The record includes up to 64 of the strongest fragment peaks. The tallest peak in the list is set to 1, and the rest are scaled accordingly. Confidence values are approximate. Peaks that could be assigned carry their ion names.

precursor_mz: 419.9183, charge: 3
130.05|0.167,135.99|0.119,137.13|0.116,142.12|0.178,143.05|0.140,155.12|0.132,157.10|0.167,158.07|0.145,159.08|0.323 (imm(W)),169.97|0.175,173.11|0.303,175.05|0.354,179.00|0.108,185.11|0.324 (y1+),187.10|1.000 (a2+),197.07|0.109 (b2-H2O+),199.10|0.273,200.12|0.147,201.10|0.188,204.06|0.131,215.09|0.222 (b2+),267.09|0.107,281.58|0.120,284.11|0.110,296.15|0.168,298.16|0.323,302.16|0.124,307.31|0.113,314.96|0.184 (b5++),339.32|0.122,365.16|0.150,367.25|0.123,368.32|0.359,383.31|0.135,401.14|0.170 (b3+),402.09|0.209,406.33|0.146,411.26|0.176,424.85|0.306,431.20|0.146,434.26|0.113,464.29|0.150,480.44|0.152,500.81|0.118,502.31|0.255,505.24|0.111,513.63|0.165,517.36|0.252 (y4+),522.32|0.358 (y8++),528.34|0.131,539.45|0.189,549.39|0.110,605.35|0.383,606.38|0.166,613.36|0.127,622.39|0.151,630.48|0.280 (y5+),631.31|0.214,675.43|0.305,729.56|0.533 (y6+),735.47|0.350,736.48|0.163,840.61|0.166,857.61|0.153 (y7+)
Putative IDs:
* DVWQVIVK[+8.0142]PR[+10.0083] (confidence 99%)
Formula: C46[13C]12H94N10[15N]6O14; Backbone bonds with an ion: 6 of 9; Order taken from the database: D1-V2, V7-P9

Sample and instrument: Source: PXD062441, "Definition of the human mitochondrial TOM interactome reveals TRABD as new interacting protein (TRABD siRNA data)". Taxon: Homo sapiens. Sample details: strain: HEK293 Flp-In T-REx; material: whole cell lysate; medium: SILAC DMEM high glucose with 10% dialyzed FBS; time: 72 h after siRNA transfection; silac mix: TRABD siRNA versus non-targeting siRNA. The enzyme used for digestion was trypsin. Measured on Orbitrap Ascend (HCD). Fragment m/z values are accurate only to about 0.5.